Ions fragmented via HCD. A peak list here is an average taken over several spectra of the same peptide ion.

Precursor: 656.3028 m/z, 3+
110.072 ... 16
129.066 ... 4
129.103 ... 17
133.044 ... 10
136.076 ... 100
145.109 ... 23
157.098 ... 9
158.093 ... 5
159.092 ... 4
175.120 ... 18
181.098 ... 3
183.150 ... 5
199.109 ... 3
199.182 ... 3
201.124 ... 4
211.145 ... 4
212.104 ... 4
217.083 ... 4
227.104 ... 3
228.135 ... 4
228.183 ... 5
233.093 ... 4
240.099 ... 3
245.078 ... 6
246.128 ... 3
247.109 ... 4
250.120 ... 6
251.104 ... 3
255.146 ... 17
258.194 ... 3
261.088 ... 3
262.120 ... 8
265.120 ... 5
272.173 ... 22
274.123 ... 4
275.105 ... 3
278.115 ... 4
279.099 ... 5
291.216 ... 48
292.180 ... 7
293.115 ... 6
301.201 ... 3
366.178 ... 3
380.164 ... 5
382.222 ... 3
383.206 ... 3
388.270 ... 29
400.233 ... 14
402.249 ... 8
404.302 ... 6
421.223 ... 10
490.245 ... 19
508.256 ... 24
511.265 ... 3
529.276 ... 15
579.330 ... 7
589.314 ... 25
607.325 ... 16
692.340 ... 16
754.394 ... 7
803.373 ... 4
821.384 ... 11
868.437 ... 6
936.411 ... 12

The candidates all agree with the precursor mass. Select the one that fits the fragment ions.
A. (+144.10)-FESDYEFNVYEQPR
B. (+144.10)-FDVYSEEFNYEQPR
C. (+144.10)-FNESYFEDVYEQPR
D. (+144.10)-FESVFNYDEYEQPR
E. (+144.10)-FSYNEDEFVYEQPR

Option: D; peptide: (+144.10)-FESVFNYDEYEQPR. Matched b and y fragment ions: 8 for A, 6 for B, 6 for C, 13 for D and 6 for E.

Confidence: 99%
Ions assigned: {"136.076": "immonium Y", "589.314": "b4-18", "508.256": "b3", "145.109": "intact tag", "272.173": "y2", "490.245": "b3-18", "175.120": "y1", "255.146": "y2-17", "692.340": "y5", "607.325": "b4", "529.276": "y4", "400.233": "y3", "936.411": "y7", "821.384": "y6", "421.223": "b2", "262.120": "internal FN", "292.180": "b1", "579.330": "a4", "754.394": "b5", "245.078": "internal DE", "868.437": "b6", "250.120": "internal NY-28", "293.115": "internal EY", "158.093": "y1-17", "279.099": "internal YD", "265.120": "internal EY-28", "803.373": "y6-18", "278.115": "internal NY", "217.083": "internal ES", "275.105": "internal EY-18", "383.206": "y3-17", "251.104": "internal YD-28", "511.265": "y4-18", "382.222": "y3-18"}